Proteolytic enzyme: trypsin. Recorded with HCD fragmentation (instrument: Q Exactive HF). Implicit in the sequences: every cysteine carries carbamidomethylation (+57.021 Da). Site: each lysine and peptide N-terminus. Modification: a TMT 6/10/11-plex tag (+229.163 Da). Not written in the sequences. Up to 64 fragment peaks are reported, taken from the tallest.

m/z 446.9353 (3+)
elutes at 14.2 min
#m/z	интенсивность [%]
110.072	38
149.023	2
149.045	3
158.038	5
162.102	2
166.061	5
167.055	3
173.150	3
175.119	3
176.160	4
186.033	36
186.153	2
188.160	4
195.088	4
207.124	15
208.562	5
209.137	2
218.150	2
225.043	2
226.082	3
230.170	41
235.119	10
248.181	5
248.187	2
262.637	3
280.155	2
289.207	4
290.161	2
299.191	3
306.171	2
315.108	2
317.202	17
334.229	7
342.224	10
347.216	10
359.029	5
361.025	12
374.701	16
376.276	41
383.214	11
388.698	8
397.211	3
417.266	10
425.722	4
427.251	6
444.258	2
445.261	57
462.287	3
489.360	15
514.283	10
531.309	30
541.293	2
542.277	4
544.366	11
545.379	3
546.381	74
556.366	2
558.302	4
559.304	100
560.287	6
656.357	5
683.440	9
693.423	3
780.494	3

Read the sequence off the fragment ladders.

Neutral precursor mass: 1337.784 Da, from m/z 446.9353 at charge 3+.

y series, read from the C-terminus, starting from water plus a proton (19.018):
y1 376.276: +357.258 = K(+229.16)
y2 489.360: +113.084 = L/I
y3 546.381: +57.021 = G
y4 683.440: +137.059 = H
y5 780.494: +97.054 = P
Intact peptide (MH+) less the final y ion: 558.30 = a gap of unknown composition

b ions, from the N-terminus, starting at a proton (1.007):
b1 317.202: +316.195 = S with the terminal +229.16
b2 445.261: +128.059 = Q
b3 559.304: +114.043 = N
b4 656.357: +97.053 = P

Calculated mass 1337.782 Da; matched peptide SQNPHGLK. The masses do not tell L from I, so that choice is not read from the ladders.

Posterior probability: 0.99
Marked peaks: 559.304 [b3+] | 546.381 [y3+] | 445.261 [b2+] | 230.170 [tag ion] | 376.276 [y1+] | 110.072 [Imm-H] | 531.309 [a3+] | 317.202 [b1+] | 207.124 [int. PH-CO] | 489.360 [y2+] | 235.119 [int. PH] | 417.266 [a2+] | 342.224 [y4++] | 683.440 [y4+] | 388.698 [b5-NH3++] | 427.251 [b2-H2O+] | 656.357 [b4+] | 425.722 [b6++] | 542.277 [b3-NH3+] | 195.088 [int. HG] | 289.207 [a1+] | 780.494 [y5+] | 397.211 [b5++] | 541.293 [b3-H2O+]